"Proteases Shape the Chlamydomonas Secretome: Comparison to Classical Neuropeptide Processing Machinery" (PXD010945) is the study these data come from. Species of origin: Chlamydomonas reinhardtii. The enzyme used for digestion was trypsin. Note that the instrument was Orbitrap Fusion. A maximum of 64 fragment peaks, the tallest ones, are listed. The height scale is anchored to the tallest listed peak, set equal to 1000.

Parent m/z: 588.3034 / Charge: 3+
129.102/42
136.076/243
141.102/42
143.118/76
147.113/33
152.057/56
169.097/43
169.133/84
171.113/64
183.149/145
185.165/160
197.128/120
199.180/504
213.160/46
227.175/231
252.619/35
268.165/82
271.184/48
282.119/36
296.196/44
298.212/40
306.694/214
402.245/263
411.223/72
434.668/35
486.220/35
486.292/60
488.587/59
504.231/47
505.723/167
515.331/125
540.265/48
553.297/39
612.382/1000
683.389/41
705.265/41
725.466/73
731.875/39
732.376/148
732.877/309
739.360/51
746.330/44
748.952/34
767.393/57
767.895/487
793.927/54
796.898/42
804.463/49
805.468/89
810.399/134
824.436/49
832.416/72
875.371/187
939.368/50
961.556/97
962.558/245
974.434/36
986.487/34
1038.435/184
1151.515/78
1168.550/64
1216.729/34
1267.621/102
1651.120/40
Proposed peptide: VAGSHFM(ox)EYLPIGGLR (99%)
Modifications: oxidation on M7
Chemical formula: C80H123N21O22S
Calculated monoisotopic mass: 1761.8872 Da
Matched intensity: 39%
From protein: Aspartate aminotransferase (CHLRE_06g257950v5, A0A2K3DMH6)
Location: 93-108
What each peak is: 402.25: y4, 515.33: y5, 612.38: y6, 306.69: y6²⁺, 725.47: y7, 796.90: y14²⁺, 832.42: y15²⁺, 171.11: b2, 746.33: b7, 875.37: b8, 1038.44: b9, 1151.52: b10, 974.43: b9-CH4SO, 143.12: a2, 268.17: int PIG, 282.12: int GSH, 136.08: immonium Y